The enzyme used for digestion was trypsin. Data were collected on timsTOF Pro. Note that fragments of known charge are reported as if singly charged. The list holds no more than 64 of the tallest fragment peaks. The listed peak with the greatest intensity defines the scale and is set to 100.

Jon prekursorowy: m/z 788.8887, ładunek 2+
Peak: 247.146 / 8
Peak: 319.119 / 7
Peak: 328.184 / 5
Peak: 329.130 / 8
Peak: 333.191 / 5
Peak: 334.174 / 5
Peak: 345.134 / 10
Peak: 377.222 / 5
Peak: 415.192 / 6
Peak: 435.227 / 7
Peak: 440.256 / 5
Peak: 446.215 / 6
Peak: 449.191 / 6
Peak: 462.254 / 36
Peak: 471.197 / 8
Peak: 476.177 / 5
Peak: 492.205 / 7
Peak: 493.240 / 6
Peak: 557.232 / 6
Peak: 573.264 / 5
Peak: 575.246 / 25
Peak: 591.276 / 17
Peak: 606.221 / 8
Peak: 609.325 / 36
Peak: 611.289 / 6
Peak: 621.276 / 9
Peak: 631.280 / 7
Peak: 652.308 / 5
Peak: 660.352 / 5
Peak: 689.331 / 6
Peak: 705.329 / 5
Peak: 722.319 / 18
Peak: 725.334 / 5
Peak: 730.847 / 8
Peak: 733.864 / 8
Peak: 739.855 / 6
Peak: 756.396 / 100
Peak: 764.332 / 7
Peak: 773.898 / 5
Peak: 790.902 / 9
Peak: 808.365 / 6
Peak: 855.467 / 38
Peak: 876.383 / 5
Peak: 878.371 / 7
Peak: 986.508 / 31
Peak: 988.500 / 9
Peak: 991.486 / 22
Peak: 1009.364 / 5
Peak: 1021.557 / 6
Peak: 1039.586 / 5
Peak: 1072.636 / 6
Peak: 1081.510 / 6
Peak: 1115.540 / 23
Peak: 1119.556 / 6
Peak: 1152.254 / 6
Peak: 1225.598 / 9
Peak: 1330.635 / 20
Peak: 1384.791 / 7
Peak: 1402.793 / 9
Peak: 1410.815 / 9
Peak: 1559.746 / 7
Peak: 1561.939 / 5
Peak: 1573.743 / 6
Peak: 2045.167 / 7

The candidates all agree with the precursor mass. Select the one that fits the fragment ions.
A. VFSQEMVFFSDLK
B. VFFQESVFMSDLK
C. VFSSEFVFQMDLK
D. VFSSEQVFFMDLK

(A)

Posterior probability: 99%
Marked peaks:
- 247.146: b2+
- 334.174: b3+
- 462.254: y4+
- 573.264: b5-H2O+
- 591.276: b5+
- 609.325: y5+
- 722.319: b6+
- 730.847: y12-NH3++
- 756.396: y6+
- 855.467: y7+
- 986.508: y8+
- 1115.540: b9+
- 1225.598: y10-H2O+
- 1330.635: y11+